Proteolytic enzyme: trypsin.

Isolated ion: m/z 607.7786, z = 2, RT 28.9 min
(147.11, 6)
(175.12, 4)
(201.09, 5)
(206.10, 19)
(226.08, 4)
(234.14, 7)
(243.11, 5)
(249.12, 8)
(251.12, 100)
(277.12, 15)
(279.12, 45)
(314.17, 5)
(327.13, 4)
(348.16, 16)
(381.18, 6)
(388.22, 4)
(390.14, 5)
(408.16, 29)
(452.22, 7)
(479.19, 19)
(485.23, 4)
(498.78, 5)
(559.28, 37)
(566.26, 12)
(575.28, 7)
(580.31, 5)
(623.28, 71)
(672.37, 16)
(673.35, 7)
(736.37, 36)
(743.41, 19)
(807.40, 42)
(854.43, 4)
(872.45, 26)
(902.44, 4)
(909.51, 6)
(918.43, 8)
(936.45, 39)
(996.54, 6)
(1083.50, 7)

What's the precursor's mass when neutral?
Result 1213.543 Da; calc: (m/z − 1.00728) × 2.

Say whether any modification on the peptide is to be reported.
Yes; oxidation on M9.

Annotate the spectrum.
{"y1": 147.11, "y2": 234.14, "y3": 381.18, "y4": 452.22, "y5": 566.26, "y6": 623.28, "y7": 736.37, "y8": 807.40, "y9": 936.45, "b2": 279.12, "b3": 408.16, "b4": 479.19, "y4-CH4SO": 388.22, "y6-CH4SO": 559.28, "y7-CH4SO": 672.37, "y8-CH4SO": 743.41, "y9-CH4SO": 872.45, "y9-H2O": 918.43, "b3-H2O": 390.14, "a2": 251.12, "int EA": 201.09, "int GNA": 243.11, "int FE-CO": 249.12, "int FE": 277.12, "int EAI": 314.17, "int FEA": 348.16}

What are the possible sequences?
MFEAIGNAM(+15.99)SK (very strong)

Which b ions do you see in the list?
b2, b3 and b4.